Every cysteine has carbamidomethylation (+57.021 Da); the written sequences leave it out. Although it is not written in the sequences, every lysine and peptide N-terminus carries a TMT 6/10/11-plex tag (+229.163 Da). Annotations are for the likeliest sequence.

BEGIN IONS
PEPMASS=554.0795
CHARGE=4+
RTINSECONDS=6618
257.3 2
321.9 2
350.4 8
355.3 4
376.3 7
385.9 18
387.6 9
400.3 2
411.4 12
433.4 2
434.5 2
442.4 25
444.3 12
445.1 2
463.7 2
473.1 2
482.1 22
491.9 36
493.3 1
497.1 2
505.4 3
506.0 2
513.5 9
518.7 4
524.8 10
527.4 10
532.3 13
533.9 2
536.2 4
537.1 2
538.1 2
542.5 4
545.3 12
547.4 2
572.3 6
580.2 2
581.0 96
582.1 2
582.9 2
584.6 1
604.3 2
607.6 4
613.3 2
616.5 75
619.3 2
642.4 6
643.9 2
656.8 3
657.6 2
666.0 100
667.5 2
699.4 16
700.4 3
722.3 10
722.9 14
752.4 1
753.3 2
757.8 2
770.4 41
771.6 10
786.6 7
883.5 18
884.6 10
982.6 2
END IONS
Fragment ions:
376.3	y1
385.9	b6^2
400.3	b2
411.4	y8^3
442.4	b7^2
444.3	y9^3
482.1	y10^3
491.9	b8^2
513.5	y2 or b3
524.8	y12^3
527.4	b9^2
532.3	y6^2
581.0	y7^2
616.5	y8^2
642.4	b4
666.0	y9^2
699.4	b5
700.4	b5 M+1
722.9	y10^2
770.4	b6
771.6	b6 M+1
786.6	y12^2
883.5	b7
884.6	b7 M+1
982.6	b8
Candidate: GLLEGALVAPHIWNHK
Estimated probability: 0.99
Close rivals: none in contention
Monoisotopic mass: 2212.2886 Da; Precursor error: +0.1 ppm; Bond coverage: 9 of 15; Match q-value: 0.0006; From protein: Phospholipase B-like (PAPYR_3662, A0ABQ8UPQ3); Protein positions: 78-93; Observed mass: 2212.289 Da; Order not shown by the fragments: G1-L2, L3-E4, H11-H15

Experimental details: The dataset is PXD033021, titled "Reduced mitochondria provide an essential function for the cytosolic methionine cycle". The sample material stems from Paratrimastix pyriformis. The sample: material: cells; tmt channels: differential centrifugation subcellular fractions (LOPIT). Proteins were cut into peptides with trypsin. Fragment spectra were generated by CID and measured on Orbitrap Fusion. Fragment m/z values are accurate only to about 0.5.